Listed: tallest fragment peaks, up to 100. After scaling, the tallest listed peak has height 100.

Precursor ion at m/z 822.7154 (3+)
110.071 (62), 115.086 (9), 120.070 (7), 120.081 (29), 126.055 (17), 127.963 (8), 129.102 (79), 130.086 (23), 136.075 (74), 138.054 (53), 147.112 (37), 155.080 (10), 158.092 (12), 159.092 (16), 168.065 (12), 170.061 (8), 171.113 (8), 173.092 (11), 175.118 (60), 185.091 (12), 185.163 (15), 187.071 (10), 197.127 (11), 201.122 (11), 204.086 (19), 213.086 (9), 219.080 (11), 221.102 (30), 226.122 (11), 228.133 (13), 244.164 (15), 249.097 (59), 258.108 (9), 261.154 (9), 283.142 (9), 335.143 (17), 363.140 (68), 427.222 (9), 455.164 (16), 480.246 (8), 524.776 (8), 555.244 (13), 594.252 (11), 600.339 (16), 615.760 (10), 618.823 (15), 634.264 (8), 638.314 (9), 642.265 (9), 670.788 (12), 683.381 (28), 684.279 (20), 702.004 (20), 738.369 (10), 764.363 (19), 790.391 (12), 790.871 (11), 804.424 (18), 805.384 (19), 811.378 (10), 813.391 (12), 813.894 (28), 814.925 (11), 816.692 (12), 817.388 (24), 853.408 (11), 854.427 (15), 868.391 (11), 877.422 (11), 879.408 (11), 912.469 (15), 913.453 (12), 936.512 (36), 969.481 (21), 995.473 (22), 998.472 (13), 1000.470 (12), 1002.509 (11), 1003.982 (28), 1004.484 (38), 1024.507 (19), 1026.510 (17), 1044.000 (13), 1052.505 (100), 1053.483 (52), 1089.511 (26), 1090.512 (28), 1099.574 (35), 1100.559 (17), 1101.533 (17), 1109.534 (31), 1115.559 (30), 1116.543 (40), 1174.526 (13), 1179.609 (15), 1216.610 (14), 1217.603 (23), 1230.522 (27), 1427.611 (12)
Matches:
* [Gln->pyro-Glu]-QHNPPSDRDAEHYDTAILFTR, probability 90%
Error: -4.7 ppm | Matched intensity: 40% | Cleavages seen: 8 of 20 | Protein's organism: Homo sapiens | Neutral mass: 2465.124 Da
Fragment assignments:
mz,ion
1052.51,y18++
136.08,immonium Y
363.14,b3
110.07,immonium H
175.12,y1
249.10,b2
1004.48,y17++ isotope
936.51,y8
1099.57,y9
1109.53,y19++
221.10,a2
120.08,immonium F
1003.98,y17++
1230.52,b11
995.47,y17-NH3++
702.00,y18+++
684.28,b12++
335.14,a3
854.43,y14++
618.82,y10++
1044.00,y18-NH3++
158.09,y1-NH3
615.76,b11++

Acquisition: The specimen is from Homo sapiens. The sample: material: integrin adhesion complexes from keratinocytes; time: 72 h culture; extract: DTBP-crosslinked integrin adhesion complex isolation, in-gel trypsin digestion. Proteolysis was carried out with trypsin. Mass spectrometer used: Q Exactive HF.